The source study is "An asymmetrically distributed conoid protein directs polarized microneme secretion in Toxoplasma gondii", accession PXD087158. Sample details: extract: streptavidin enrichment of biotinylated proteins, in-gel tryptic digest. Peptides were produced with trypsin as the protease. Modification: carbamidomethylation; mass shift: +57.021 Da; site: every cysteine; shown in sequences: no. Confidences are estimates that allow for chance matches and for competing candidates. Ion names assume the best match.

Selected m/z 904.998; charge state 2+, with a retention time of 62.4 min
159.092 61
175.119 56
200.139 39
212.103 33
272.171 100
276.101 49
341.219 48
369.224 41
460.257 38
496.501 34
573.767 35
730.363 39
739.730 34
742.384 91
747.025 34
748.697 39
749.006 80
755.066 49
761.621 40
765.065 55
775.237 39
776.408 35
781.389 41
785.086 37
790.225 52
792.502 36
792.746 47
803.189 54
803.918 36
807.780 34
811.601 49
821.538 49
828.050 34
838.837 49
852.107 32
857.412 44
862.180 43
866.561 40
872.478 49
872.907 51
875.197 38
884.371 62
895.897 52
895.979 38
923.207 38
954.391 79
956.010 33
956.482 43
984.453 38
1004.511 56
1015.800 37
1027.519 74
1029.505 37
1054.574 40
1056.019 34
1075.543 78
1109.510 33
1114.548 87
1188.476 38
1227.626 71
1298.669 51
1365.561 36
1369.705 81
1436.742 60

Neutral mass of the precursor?
It comes to 1807.981 Da, via (m/z − 1.00728) × 2.

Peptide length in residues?
19 residues in total.

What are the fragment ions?
175.12 y1; 272.17 y2; 369.22 y3; 742.38 y8; 857.41 y9; 956.48 y10; 1027.52 y11; 1114.55 y12; 1227.63 y13; 1298.67 y14; 1369.71 y15; 341.22 b3; 200.14 a2

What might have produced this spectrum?
1. QVLVAALSAVDGASASPPR 99%
Probable co-eluting peptide: AGM[+15.9949]VLTFAPVGLTTECK (2+), giving 276.10 b3; 1004.51 y9; 1075.54 y10; 1436.74 y13